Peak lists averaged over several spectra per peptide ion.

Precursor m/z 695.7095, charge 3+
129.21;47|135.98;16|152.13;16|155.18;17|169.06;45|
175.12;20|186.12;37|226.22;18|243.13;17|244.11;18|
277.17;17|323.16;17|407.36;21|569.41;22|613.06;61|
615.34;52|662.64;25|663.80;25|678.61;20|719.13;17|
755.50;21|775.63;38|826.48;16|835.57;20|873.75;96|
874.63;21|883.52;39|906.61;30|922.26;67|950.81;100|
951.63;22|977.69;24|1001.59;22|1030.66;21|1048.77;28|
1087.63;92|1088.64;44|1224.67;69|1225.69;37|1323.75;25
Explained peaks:
mz,ion
175.12,y1
186.12,b2
226.22,b3-NH3
243.13,b3
323.16,b4-NH3
569.41,y4
613.06,y11^2+
615.34,y17^3+
662.64,y12^2+
719.13,y13^2+
755.50,y6
775.63,y14^2+
826.48,y7
873.75,y16^2+
883.52,y8
922.26,y17^2+
950.81,y18^2+
1030.66,y9
1087.63,y10
1088.64,y10 isotope
1224.67,y11
1225.69,y11 isotope
1323.75,y12
Hits: {"GQGPPVLLVHGFGASVAHWR": "high, 99%"}
Mods: none
Theoretical neutral mass: 2084.1068 Da
Bond coverage: 14 of 19
Stretches of unproven order: G1-Q2, P5-V6, S15-V16, A17-W19

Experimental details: The sample was prepared from Zea mays. These are HCD spectra. Fragment masses are of low resolution, good to about 0.5 m/z.